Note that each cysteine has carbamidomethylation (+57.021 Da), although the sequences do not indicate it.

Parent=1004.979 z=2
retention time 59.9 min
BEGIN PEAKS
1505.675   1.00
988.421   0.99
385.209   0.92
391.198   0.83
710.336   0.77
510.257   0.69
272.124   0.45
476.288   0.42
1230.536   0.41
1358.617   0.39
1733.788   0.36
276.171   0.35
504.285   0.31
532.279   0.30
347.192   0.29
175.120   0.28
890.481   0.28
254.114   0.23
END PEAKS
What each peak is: 276.171 b2; 347.192 y3; 391.198 b3; 476.288 a4; 504.285 b4; 510.257 y4; 710.336 y6; 988.421 y8; 1230.536 y10; 1358.617 y11; 1505.675 y12; 1733.788 b14
Candidate sequences: {"FKDIFQEIYDAEYAEK": "99%"}
Elemental formula: C94H133N19O30 | Calculated mass: 2007.9466 Da | Bond coverage: 10 of 15 | Protein match: Isocitrate dehydrogenase [NADP] (CCNA_02607, A0A0H3C9I5) | Residues: 221-236 | Observed mass: 2007.943 Da

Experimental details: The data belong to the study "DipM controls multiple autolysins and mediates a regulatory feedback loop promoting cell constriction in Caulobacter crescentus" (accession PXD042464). The analysed material came from Caulobacter vibrioides. Sample details: strain: NA1000 derivative; material: cells; extract: anti-FLAG co-immunoprecipitation after formaldehyde crosslinking. Proteins were subjected to digestion with trypsin. The mass spectrometer used was Q Exactive Plus, with HCD as the fragmentation method.